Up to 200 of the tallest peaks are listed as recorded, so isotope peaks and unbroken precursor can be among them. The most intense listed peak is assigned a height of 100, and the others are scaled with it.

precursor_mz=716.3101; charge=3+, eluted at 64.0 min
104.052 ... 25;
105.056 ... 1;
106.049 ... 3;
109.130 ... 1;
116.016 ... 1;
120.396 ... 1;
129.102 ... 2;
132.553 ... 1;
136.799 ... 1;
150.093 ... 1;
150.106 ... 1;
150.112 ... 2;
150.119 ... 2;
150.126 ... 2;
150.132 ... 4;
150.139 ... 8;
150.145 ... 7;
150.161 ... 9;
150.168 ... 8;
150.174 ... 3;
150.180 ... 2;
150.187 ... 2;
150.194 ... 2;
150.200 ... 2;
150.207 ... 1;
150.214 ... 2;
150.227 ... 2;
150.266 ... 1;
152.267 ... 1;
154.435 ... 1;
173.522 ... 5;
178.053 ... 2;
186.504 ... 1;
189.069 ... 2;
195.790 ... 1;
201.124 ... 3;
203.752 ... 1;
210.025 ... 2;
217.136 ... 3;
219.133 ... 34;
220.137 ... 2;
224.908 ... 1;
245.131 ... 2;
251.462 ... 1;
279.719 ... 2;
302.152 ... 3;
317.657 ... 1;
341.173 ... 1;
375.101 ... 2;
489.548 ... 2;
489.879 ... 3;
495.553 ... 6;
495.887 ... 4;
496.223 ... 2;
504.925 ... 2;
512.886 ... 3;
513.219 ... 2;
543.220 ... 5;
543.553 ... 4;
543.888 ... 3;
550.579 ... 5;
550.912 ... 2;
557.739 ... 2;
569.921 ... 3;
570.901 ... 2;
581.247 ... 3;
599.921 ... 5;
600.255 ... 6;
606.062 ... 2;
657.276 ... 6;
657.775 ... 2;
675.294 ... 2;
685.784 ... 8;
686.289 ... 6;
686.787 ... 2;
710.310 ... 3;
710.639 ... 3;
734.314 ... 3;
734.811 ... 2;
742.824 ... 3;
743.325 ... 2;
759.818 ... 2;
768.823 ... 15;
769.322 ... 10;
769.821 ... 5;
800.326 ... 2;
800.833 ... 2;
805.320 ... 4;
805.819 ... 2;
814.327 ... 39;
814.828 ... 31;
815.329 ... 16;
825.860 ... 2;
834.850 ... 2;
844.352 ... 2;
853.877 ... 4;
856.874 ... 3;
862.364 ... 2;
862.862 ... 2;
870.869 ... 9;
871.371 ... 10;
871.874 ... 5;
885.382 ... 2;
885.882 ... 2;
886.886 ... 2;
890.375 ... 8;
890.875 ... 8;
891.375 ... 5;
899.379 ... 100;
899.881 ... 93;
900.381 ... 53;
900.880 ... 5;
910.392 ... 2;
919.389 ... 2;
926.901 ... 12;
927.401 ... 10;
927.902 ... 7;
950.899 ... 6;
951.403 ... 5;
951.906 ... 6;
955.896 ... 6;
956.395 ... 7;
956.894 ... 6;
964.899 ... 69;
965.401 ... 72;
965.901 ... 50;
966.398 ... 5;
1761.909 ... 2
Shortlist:
  KEDSC[Carbamidomethyl]QLDHAEGPC[Carbamidomethyl]LGMIS: almost certain
Modified residues: carbamidomethylation on C5 and carbamidomethylation on C14; Calculated monoisotopic mass: 2145.9129 Da; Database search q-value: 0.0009; Observed mass: 2145.908 Da; Residues whose order the peaks leave open: K1-E11
Labelled peaks: {"106.049": "y1", "219.133": "y2", "657.276": "b11++", "685.784": "b12++", "734.314": "b13++", "814.327": "b14++", "870.869": "b15++", "899.379": "b16++", "964.899": "b17++", "201.124": "y2-H2O", "805.320": "b14-H2O++", "890.375": "b16-H2O++", "955.896": "b17-H2O++", "710.310": "prec-H2O+++", "189.069": "internal GM", "217.136": "internal MI-CO", "245.131": "internal MI", "302.152": "internal LGM", "104.052": "immonium M", "105.056": "immonium M isotope", "220.137": "y2 isotope", "657.775": "b11++ isotope", "686.289": "b12++ isotope", "686.787": "b12++ 2nd isotope", "710.639": "prec-H2O+++ isotope", "734.811": "b13++ isotope", "805.819": "b14-H2O++ isotope", "814.828": "b14++ isotope", "815.329": "b14++ 2nd isotope", "871.371": "b15++ isotope", "871.874": "b15++ 2nd isotope", "890.875": "b16-H2O++ isotope", "891.375": "b16-H2O++ 2nd isotope", "899.881": "b16++ isotope", "900.381": "b16++ 2nd isotope", "900.880": "b16++ 3rd isotope", "956.395": "b17-H2O++ isotope", "956.894": "b17-H2O++ 2nd isotope", "965.401": "b17++ isotope", "965.901": "b17++ 2nd isotope", "966.398": "b17++ 3rd isotope"}

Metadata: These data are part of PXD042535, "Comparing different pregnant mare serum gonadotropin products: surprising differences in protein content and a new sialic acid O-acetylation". The sample originates from Equus caballus. The sample: material: pregnant mare serum gonadotropin product; product: company C. Protein cleavage by trypsin. Instrument | Q Exactive.